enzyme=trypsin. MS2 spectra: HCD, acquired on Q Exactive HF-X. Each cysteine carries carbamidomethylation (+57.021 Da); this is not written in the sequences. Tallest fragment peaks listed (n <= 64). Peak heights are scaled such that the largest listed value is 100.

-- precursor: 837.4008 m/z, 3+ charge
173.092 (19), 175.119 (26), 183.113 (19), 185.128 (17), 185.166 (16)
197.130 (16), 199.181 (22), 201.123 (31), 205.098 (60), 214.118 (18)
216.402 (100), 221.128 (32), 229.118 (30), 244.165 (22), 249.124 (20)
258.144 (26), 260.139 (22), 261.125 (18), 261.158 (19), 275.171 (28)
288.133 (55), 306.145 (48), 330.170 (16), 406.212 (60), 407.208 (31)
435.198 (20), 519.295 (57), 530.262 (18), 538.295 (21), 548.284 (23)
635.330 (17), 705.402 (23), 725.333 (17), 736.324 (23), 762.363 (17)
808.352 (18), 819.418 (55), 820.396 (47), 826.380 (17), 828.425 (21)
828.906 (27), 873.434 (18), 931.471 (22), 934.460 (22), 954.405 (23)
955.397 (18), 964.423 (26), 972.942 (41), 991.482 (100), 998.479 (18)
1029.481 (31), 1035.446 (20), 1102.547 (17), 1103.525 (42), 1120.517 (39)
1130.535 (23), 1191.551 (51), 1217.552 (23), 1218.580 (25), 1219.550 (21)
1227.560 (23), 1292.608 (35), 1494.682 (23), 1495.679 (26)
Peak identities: 173.092 (internal TA), 205.098 (b2), 221.128 (internal TF-CO), 249.124 (internal TF), 258.144 (y2-NH3), 261.158 (internal FL), 275.171 (y2), 288.133 (b3-H2O), 306.145 (b3), 406.212 (y3), 435.198 (b4-H2O), 519.295 (y4), 548.284 (b5-H2O), 705.402 (y6), 819.418 (y7), 934.460 (y8), 964.423 (y19-NH3++), 972.942 (y19++), 991.482 (y9), 998.479 (b10-H2O), 1029.481 (y20++), 1103.525 (y10-NH3), 1120.517 (y10), 1191.551 (y11), 1218.580 (b12), 1292.608 (y12), 1494.682 (y14), 1495.679 (y14 iso1)
Leading candidate: FGTFLGNAHAAMTAEGDNSVLMQK
Match confidence: high
Modifications: none; Chemical formula: C108H168N30O35S2; Theoretical neutral mass: 2509.1730 Da; Error: +3.0 ppm; Matched intensity: 54%; Backbone bonds with an ion: 15 of 23; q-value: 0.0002; Observed mass: 2509.181 Da